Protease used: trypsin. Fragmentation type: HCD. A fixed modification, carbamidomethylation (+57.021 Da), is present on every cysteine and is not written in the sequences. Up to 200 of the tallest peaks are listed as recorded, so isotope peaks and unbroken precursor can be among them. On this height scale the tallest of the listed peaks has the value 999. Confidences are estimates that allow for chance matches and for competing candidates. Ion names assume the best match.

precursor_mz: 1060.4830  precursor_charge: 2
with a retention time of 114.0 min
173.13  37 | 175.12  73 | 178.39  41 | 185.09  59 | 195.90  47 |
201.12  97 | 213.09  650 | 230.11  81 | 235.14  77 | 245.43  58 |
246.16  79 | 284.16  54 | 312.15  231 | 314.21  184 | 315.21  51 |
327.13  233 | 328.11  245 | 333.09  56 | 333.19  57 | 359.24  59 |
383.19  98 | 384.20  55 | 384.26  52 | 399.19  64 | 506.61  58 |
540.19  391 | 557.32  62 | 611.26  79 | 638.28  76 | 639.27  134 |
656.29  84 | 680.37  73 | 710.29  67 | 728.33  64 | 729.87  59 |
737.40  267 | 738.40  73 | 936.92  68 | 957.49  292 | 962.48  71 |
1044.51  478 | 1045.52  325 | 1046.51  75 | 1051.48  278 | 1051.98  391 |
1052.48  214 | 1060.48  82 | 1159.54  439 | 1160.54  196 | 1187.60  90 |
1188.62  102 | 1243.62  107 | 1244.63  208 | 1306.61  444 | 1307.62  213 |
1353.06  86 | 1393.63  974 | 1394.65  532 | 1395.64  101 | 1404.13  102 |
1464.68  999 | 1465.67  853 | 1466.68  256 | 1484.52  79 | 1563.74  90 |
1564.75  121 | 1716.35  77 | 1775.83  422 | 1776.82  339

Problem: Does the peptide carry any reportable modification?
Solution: No, nothing to report.

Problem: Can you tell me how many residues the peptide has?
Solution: 20 residues in total.

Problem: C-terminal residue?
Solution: Arginine, i.e. R.

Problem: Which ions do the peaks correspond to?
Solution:
ion	m/z
y1 +R	175.12
y2 +A	246.16
y3 +L	359.24
y6 +SAY	680.37
y7 +G	737.40
y9 +GY	957.49
y10 +S	1044.51
y11 +D	1159.54
y12 +F	1306.61
y13 +S	1393.63
y14 +A	1464.68
y15 +V	1563.74
y17 +PD	1775.83
b2 +QT	230.11
b6	656.29
y18-18^2	936.92
b2-17	213.09
b3-18	327.13
b3-17	328.11
b5-17	540.19
b6-18	638.28
b6-17	639.27
b7-17	710.29
parent-18^2	1051.48
parent-17^2	1051.98
parent^2	1060.48
PDV internal	312.15
PDVA internal	383.19
PDVA internal isotope	384.20
y7 isotope	738.40
y10 isotope	1045.52
parent-17^2 isotope	1052.48
y11 isotope	1160.54
y12 isotope	1307.62
y14 isotope	1465.67
y14 2nd isotope	1466.68
y15 isotope	1564.75
y17 isotope	1776.82

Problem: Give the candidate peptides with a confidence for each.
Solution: QTDPDVASFDSGYGSAYLAR - 99%

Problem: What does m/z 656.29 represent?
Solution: It is b6 at m/z 656.29: the first 6 residues (QTDPDV), charge 1+.